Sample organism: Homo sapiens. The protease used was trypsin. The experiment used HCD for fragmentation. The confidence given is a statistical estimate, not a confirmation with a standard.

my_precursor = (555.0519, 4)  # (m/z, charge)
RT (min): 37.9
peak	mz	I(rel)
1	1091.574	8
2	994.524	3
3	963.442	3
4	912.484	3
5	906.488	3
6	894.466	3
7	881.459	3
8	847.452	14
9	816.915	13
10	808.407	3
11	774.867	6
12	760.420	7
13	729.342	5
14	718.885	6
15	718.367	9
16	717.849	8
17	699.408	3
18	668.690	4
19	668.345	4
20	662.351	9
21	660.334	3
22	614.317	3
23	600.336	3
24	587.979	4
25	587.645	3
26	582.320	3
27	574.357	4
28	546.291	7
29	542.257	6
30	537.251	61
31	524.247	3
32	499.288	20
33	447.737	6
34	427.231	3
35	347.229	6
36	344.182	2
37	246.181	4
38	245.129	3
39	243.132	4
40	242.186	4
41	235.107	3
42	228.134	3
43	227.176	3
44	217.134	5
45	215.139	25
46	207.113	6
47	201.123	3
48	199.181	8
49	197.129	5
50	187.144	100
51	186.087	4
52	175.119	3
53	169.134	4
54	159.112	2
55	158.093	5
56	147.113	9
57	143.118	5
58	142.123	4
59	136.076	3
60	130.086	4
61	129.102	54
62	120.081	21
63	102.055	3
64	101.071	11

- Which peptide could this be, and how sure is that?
  TIEIKPSNKDPFSGENITVK (99%)

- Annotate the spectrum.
  102.055: E immonium
120.081: F immonium
129.102: y_1-H2O
130.086: y_1-NH3
147.113: y_1
187.144: a_2
197.129: b_2-H2O
201.123: int TV
207.113: int FS-CO
215.139: b_2
217.134: int PF-CO
228.134: int NI
235.107: int FS
242.186: int IK
243.132: int IE
245.129: int PF
246.181: y_2
344.182: b_3
347.229: y_3
427.231: int KPSN
542.257: int PSNKD
546.291: y_10^2
574.357: y_5
587.645: y_16^3
587.979: y_16^3 isotope
760.420: y_7
808.407: y_15-NH3^2
816.915: y_15^2
847.452: y_8
994.524: y_9
1091.574: y_10

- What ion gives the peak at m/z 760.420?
  m/z: 760.420 | Ion: y_7 | Description: the last 7 residues (GENITVK), charge 1+

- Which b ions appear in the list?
  b2 and b3.

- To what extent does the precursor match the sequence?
  The theoretical value, m/z 555.0495, yields a relative error of +4.3 ppm.

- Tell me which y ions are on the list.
  y1, y2, y3, y5, y7, y8, y9, y10, y15 and y16.